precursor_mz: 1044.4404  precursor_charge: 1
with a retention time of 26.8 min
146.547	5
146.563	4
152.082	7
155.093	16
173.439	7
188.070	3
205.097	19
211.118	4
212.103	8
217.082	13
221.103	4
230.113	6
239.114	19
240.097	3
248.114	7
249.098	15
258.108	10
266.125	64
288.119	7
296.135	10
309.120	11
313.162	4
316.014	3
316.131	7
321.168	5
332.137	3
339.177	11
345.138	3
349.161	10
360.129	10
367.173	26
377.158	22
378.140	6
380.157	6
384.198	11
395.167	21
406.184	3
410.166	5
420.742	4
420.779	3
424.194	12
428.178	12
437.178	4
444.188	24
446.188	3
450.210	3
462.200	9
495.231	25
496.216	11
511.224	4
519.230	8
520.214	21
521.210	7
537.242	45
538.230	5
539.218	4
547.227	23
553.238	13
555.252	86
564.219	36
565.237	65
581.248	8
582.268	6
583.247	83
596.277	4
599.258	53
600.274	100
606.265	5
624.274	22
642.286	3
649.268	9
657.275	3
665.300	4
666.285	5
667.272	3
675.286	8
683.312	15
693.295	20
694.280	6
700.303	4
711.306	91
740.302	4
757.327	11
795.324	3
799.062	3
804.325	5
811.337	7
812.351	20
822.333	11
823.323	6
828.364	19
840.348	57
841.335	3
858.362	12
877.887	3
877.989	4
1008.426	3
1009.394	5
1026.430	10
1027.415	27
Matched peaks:
y1 205.097
internal AGT-18 212.103
b2 217.082
internal AGT 230.113
internal EAG-18 240.097
internal EAG 258.108
b3 288.119
internal GTH 296.135
y2-18 316.131
b4 345.138
internal THQ-18 349.161
internal THQ 367.173
internal HQE-18 377.158
internal HQE 395.167
internal GTHQ 424.194
b5-18 428.178
y3-18 444.188
b5 446.188
y3 462.200
internal THQE 496.216
a6 555.252
b6-18 565.237
y4-18 581.248
b6 583.247
y4 599.258
a7 683.312
b7-18 693.295
b7-17 694.280
y5 700.303
b7 711.306
y6-17 740.302
y6 757.327
y7-17 811.337
a8 812.351
b8-18 822.333
b8-17 823.323
y7 828.364
b8 840.348
prec-18 1026.430
prec-17 1027.415
Best candidate: SEAGTHQEW - near certain
Modifications: none | Elemental formula: C44H61N13O17 | Precursor error: +2.2 ppm | Explained intensity: 56% | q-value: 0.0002 | Measured neutral mass: 1043.433 Da

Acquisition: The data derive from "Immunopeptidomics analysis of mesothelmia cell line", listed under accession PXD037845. The sample derives from Homo sapiens. Note that the peptides were measured with no protease digestion. Note that the instrument was Orbitrap Fusion.